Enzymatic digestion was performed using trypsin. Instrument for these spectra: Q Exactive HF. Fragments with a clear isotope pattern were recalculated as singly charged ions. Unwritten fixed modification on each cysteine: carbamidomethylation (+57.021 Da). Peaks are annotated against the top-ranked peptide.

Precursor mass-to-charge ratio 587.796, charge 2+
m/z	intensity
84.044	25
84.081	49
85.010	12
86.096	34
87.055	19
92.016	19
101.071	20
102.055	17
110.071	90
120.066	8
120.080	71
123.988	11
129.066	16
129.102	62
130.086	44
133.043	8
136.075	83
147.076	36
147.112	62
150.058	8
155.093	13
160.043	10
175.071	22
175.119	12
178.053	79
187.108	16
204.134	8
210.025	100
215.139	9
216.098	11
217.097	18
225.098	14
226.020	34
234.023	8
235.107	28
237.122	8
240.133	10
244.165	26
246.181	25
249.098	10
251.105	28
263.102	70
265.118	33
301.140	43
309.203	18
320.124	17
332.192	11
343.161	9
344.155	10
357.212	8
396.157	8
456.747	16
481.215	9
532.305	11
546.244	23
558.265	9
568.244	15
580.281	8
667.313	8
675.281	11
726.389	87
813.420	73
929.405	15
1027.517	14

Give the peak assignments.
{"y1 +K": 147.11, "y2 +V": 246.18, "y5 +SAQ": 532.31, "y7 +HG": 726.39, "y8 +S": 813.42, "y9^2 +V": 456.75, "y10 +D": 1027.52, "b2 +FD": 263.10, "b9": 929.41, "y1-H2O": 129.10, "y1-NH3": 130.09, "y3-NH3": 357.21, "b5-H2O": 568.24, "a2": 235.11, "int GSA": 216.10, "int GSAQ": 344.16, "imm Q-NH3": 84.04, "imm K-NH3": 84.08, "imm Q": 101.07, "imm H": 110.07, "imm F": 120.08}

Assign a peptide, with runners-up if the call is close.
FDVSHGSAQVK
Probability correct: 99%
Alternative assignments: none

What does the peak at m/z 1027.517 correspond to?
Peak at m/z 1027.517, assigned y10: the last 10 residues (DVSHGSAQVK), charge 1+.

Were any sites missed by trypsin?
None were missed.

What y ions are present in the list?
y1, y2, y5, y7, y8, y9 and y10.